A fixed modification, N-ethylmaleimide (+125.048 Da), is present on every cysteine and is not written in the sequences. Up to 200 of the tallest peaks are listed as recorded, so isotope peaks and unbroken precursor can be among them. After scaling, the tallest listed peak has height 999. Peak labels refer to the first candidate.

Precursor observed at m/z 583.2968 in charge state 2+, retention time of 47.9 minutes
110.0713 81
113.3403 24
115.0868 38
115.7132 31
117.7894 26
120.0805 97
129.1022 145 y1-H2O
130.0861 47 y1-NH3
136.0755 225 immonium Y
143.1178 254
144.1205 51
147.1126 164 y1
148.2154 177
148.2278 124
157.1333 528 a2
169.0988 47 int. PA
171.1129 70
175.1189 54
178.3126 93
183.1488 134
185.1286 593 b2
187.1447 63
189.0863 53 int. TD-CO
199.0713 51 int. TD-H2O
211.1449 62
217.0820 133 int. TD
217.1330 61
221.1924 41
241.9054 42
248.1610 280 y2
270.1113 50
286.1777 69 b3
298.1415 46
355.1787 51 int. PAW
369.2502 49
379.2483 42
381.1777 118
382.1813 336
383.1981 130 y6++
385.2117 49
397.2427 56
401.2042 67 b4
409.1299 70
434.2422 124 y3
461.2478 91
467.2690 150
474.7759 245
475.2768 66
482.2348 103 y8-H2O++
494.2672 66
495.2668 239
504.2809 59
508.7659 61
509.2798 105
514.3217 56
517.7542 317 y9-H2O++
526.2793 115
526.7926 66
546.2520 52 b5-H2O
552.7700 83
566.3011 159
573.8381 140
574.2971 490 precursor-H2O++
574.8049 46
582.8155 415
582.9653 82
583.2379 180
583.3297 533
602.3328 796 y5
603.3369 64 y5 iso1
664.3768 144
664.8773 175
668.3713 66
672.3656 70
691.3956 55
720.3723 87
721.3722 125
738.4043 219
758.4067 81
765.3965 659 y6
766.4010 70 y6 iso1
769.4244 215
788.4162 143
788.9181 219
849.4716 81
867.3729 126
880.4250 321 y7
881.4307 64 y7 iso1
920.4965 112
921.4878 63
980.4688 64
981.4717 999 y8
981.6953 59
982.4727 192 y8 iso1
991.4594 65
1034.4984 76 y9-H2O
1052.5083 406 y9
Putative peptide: LATDYPAWTK (0.99)
Elemental formula: C55H80N12O16 | Precursor error: -2.1 ppm | Intensity explained: 49% | Bond coverage: 8 of 9 | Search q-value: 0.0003 | Observed mass: 1164.579 Da | Residues whose order the peaks leave open: P6-A7

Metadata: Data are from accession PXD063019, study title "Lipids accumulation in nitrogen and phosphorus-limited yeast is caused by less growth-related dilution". Organisms in this study: Yarrowia lipolytica and Rhodotorula toruloides. Experimental condition: strain: IFO0880; material: cells; method: label-free data-dependent acquisition, Orbitrap Fusion Lumos. Protease for the digest: trypsin. How were the ions fragmented? By HCD.